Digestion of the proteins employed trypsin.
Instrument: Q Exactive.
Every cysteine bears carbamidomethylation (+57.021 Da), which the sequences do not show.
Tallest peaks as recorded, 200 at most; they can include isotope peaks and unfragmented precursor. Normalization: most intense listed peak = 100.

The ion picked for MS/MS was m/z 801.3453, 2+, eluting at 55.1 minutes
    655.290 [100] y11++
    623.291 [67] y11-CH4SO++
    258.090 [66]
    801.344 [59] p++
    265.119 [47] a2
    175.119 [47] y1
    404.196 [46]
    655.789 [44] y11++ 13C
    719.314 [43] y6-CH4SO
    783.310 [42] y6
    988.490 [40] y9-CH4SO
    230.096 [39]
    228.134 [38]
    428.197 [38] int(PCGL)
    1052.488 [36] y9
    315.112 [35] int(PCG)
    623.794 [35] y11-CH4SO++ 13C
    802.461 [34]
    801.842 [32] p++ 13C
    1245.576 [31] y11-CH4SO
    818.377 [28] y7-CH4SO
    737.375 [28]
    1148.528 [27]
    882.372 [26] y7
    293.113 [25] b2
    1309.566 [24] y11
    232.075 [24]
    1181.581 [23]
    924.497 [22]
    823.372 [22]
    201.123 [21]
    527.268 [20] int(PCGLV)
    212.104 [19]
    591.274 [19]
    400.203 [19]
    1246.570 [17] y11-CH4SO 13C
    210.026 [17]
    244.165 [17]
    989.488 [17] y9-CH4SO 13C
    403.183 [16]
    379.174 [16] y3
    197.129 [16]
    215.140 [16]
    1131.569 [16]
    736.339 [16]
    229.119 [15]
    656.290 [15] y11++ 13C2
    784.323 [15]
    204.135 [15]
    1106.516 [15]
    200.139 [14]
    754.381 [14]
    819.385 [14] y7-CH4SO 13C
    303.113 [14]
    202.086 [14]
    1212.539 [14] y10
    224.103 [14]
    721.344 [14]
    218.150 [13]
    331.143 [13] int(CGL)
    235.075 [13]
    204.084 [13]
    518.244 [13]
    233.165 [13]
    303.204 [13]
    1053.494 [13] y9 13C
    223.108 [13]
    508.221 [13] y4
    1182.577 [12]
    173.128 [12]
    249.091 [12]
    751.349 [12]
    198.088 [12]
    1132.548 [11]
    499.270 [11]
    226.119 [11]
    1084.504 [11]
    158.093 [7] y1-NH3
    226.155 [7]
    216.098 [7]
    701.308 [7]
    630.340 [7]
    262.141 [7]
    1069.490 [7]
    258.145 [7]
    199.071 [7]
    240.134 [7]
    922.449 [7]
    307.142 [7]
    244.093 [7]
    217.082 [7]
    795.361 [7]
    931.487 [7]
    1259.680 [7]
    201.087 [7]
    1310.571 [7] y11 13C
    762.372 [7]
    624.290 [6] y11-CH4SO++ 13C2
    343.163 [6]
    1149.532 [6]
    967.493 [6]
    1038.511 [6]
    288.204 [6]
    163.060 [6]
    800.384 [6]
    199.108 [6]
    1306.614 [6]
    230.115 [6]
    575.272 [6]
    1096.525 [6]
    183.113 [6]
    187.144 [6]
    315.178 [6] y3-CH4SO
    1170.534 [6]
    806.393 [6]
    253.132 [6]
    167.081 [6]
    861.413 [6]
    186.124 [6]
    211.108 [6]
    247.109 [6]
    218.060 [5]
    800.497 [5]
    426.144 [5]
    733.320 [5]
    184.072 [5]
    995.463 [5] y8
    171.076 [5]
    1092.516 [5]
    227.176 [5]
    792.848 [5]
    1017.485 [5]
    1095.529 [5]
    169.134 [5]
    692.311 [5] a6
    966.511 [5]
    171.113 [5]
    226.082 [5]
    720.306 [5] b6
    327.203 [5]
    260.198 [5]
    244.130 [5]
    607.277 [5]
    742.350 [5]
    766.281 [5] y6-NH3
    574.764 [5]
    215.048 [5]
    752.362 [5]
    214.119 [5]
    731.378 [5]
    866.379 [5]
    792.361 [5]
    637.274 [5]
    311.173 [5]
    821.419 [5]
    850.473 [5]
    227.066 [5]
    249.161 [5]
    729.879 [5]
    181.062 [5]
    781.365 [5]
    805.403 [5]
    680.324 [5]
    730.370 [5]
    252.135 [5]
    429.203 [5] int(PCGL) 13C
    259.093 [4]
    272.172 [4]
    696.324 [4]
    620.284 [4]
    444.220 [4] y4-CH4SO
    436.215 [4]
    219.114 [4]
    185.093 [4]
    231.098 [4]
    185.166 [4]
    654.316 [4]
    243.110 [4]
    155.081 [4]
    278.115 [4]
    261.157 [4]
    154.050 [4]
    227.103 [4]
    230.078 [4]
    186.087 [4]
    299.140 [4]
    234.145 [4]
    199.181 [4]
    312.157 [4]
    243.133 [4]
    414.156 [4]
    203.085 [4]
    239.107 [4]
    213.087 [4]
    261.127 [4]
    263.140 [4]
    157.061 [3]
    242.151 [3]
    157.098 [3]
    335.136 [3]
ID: YEPCGLVQM(ox)EGM(ox)R
ID confidence: 0.99
Calculated mass: 1600.6684 Da | Precursor error: +4.8 ppm | Bonds covered: 9 of 12 | Precursor neutral mass: 1600.676 Da